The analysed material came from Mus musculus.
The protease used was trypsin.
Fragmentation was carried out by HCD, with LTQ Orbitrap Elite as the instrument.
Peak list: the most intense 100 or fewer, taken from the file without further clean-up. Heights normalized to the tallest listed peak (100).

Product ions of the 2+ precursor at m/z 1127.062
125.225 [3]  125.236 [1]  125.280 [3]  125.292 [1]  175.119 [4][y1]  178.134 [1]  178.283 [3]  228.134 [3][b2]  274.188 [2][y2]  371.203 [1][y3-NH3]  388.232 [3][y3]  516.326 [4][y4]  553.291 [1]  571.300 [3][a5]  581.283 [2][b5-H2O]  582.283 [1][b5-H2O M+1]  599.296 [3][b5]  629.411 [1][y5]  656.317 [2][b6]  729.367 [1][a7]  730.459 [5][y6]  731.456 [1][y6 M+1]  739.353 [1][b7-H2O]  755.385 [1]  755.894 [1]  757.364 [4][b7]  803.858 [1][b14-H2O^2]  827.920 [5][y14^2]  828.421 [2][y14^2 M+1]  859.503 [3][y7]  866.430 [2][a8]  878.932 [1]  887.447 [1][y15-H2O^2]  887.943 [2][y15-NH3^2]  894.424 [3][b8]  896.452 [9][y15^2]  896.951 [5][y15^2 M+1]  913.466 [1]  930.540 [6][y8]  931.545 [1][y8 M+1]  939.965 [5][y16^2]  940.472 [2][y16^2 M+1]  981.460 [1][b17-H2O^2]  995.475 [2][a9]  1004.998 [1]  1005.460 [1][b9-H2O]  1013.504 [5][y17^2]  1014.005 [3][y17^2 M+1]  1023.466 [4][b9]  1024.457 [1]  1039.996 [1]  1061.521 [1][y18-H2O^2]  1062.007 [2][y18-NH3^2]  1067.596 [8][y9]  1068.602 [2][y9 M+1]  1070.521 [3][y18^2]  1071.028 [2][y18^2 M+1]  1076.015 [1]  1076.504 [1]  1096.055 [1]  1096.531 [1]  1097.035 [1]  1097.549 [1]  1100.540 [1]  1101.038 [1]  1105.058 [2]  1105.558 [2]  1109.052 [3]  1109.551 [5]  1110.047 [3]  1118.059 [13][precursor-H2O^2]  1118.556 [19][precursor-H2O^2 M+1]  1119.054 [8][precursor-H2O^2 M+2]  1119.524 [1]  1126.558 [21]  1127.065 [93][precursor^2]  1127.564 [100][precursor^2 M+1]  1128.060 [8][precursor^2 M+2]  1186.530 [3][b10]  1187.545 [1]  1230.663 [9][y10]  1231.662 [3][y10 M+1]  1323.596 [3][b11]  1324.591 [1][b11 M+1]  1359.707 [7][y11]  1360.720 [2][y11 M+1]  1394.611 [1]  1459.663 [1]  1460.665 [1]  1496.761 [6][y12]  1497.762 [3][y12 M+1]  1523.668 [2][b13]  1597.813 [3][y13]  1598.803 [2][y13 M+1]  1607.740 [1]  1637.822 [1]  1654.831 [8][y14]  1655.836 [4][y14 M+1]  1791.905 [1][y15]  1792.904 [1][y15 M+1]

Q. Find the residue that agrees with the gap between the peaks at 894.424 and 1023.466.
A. The peaks are 129.042 apart, matching glutamate (E) with residue mass 129.043.

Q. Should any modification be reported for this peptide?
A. Nope.

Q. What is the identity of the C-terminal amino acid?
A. Arginine (R).

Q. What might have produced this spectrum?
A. LNFSHGTHEYHAETIKNVR
Reliability: secure

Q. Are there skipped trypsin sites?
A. 1 missed, following K16.